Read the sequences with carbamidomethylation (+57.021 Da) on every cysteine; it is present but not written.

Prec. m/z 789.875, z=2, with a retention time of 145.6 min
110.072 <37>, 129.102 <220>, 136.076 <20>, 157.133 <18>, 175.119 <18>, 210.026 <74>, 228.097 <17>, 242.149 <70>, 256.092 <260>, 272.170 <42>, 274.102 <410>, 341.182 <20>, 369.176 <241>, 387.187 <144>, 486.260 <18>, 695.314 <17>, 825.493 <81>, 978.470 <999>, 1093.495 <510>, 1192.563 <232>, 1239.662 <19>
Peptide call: DGTLVDPSVEMYPR [99%]
Modifications: none
Formula: C68H107N17O24S
Calculated mass: 1577.7396 Da
Intensity explained: 84%
Bonds covered: 7 of 13
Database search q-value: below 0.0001
Protein: Uncharacterized protein (PP_5482, A0A140FW36)
Residues the ladder does not order: D1-T3, P7-V9, E10-Y12
What each peak is: 136.076 [imm. Y], 175.119 [y(1)], 256.092 [b(3)-H2O], 272.170 [y(2)], 274.102 [b(3)], 369.176 [b(4)-H2O], 387.187 [b(4)], 486.260 [b(5)], 695.314 [y(5)], 978.470 [y(8)], 1093.495 [y(9)], 1192.563 [y(10)]

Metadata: Taxon: Pseudomonas putida KT2440. Experimental condition: strain: PaW85 (KT2440 isogenic); material: whole cells; genotype: truA deletion; medium: M9 glucose + casamino acids; time: mid-log phase. The protein sample was treated with trypsin for digestion. Note that the instrument was LTQ Orbitrap XL.